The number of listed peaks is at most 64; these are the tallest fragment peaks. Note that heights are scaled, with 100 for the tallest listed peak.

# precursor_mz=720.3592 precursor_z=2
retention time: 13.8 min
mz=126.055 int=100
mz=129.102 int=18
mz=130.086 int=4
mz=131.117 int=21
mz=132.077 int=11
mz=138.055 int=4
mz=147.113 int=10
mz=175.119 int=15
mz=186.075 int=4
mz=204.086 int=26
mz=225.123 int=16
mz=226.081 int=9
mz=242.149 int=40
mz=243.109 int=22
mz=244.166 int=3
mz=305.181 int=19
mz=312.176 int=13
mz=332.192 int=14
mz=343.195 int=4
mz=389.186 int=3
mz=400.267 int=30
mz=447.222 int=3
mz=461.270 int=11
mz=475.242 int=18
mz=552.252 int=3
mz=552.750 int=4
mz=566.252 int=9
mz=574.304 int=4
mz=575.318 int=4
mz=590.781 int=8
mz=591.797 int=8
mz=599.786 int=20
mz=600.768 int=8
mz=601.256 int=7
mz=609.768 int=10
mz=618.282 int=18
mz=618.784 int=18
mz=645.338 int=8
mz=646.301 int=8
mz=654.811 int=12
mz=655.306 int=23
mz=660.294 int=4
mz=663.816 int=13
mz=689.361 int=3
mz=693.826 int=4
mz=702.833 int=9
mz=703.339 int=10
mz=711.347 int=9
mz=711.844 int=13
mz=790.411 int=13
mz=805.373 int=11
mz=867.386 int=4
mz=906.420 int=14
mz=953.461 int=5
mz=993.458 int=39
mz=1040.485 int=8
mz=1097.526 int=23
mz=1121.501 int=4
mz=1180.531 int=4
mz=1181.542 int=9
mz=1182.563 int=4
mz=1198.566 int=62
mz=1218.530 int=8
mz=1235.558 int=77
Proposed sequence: IQTGSYTNKDGQK
Confidence in the match: almost certain, 99%
Modified residues: none
Formula: C60H98N18O23
Calculated monoisotopic mass: 1438.7052 Da
Explained intensity: 36%
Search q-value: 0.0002
Precursor neutral mass: 1438.704 Da
What each peak is: 147.11 is y1, 332.19 is y3, 447.22 is y4, 575.32 is y5, 689.36 is y6, 790.41 is y7, 953.46 is y8, 1040.49 is y9, 1097.53 is y10, 1198.57 is y11, 599.79 is y11^2, 663.82 is y12^2, 242.15 is b2, 343.20 is b3, 129.10 is y1-H2O, 130.09 is y1-NH3, 1181.54 is y11-NH3, 590.78 is y11-H2O^2, 654.81 is y12-H2O^2, 655.31 is y12-NH3^2, 225.12 is b2-NH3, 711.35 is precursor-H2O^2, 711.84 is precursor-NH3^2

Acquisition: Digested with trypsin.